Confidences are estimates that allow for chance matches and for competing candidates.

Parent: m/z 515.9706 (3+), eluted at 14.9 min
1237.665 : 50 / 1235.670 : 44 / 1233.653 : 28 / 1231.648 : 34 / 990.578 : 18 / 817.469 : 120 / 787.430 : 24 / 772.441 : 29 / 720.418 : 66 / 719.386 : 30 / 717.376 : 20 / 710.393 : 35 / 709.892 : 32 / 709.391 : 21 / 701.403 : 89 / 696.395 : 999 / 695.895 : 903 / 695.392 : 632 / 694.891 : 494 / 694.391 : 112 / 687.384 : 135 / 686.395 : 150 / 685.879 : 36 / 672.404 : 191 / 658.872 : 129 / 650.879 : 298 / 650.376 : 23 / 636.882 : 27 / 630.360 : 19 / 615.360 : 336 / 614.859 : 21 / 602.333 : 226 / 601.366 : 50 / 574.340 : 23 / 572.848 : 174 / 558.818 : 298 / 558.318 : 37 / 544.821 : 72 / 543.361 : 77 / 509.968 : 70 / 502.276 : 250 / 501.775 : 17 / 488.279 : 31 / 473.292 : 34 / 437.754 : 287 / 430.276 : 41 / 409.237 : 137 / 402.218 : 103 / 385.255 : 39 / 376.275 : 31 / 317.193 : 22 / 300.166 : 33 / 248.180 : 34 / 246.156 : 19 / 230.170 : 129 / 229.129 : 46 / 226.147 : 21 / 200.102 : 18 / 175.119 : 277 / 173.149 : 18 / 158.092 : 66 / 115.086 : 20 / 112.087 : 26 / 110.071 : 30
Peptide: (tmt)-GDK(tmt)DEILAAR - 99%
Modified residues: a TMT 6/10/11-plex tag on the N-terminus and a TMT 6/10/11-plex tag on K3
Elemental formula: C61[13C]8H118N16[15N]2O21
Monoisotopic mass: 1544.8928 Da
Bonds covered: 9 of 9
Source protein: Xaa-Pro aminopeptidase (CTHT_0021370, G0S3I4)
What each peak is: 112.087 R-17 immonium, 158.092 y1-17, 175.119 y1, 229.129 y2-17, 230.170 whole tag, 246.156 y2, 300.166 y3-17, 317.193 y3, 402.218 b2, 430.276 y4, 437.754 b4^2, 502.276 b5^2, 509.968 p-18^3, 543.361 y5, 558.818 b6^2, 572.848 y8^2, 602.333 int. K(tmt)DE, 615.360 b7^2, 630.360 y9^2, 650.879 b8^2, 672.404 y6, 686.395 b9^2, 787.430 y7

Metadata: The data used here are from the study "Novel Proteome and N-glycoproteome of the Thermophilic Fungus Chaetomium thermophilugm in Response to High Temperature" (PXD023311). Sampled organism(s): Thermochaetoides thermophila. Experimental condition: strain: CGMCC 3.17990; material: mycelium; medium: CCM medium; time: 3 days growth; temperature: 30, 50 and 55 °C mixed in one TMT set; fraction: 13. Enzyme: trypsin. Mass spectrometer: Q Exactive Plus. Fragmentation method: HCD.